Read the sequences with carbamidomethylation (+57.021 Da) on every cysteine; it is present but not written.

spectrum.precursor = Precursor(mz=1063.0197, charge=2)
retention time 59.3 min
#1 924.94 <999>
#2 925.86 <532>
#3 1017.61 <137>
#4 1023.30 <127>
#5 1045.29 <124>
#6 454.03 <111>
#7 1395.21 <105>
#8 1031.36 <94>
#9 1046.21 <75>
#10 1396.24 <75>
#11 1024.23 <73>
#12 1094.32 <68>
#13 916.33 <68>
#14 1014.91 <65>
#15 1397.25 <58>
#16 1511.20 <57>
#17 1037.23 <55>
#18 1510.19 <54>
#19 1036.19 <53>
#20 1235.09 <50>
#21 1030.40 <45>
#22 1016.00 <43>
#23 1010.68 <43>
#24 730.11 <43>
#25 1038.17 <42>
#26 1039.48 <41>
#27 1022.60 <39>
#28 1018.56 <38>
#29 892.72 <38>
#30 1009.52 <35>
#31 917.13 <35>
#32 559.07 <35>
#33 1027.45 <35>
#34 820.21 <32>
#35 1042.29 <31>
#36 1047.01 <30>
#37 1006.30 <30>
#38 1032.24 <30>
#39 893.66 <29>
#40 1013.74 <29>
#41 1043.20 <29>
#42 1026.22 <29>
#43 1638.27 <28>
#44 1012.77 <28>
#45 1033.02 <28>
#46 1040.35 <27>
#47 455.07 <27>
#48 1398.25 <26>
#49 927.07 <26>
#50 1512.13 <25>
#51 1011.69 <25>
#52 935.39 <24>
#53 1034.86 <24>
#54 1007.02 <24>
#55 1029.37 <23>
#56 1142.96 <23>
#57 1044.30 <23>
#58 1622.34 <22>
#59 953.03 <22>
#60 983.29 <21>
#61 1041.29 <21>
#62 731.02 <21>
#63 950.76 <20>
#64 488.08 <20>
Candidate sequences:
#1 LYPIQDPTM(ox)DQTFANNLK	probable
Molecular formula: C94H145N23O31S
Monoisotopic mass: 2124.0198 Da
Precursor error: +2.4 ppm
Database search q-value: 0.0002
Order taken from the database: P3-I4, Q5-D6, P7-F13, N15-K18
Peak assignments:
488.08  y4
559.07  y5
1395.21  y12
1638.27  y14
924.94  y16 2+
1006.30  y17 2+
730.11  b6
731.02  b6 iso1
1396.24  y12 iso1

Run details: Proteins were digested with trypsin. Tandem mass spectra were obtained by CID. Fragment tolerance: 0.5 m/z.